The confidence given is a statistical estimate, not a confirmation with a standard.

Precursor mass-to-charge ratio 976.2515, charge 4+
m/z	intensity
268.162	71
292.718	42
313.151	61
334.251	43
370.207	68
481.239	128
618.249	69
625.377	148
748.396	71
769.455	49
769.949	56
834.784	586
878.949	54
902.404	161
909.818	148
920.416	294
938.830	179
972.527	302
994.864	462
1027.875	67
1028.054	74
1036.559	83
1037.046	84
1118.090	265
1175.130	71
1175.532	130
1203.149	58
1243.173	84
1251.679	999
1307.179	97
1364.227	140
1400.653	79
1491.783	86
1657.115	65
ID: TGSDFQGQVPASPQPGLYQGFSDVHKLLANHPKPQR
Match confidence: 0.90
Modifications: none
Molecular formula: C174H265N51O52
Mass error: +2.8 ppm
Backbone bonds with an ion: 11 of 35
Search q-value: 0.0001
Neutral mass: 3900.977 Da
Residues whose order the peaks leave open: T1-Q8, P10-A11, P13-Q14, G16-L17, G20-D23, V24-H31, P32-R36
Assignments: 625.38: y5 | 769.46: y13++ | 972.53: y17++ | 1036.56: y18++ | 1118.09: y19++ | 1203.15: y21++ | 1251.68: y22++ | 834.78: y22+++ | 1364.23: y24++ | 909.82: y24+++ | 938.83: y25+++ | 1491.78: y27++ | 994.86: y27+++ | 1027.88: y28+++ | 920.42: b9 | 1175.53: b12 | 1400.65: b14 | 1028.05: y18-NH3++ | 1243.17: y22-NH3++ | 1307.18: y23-NH3++ | 618.25: b6-H2O | 902.40: b9-H2O | 313.15: SPQ internal | 481.24: PASPQ internal

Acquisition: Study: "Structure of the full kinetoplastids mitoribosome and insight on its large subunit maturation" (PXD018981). The study covers Leishmania tarentolae and Trypanosoma cruzi cruzi. The proteins were cleaved with trypsin. The instrument used was Q Exactive.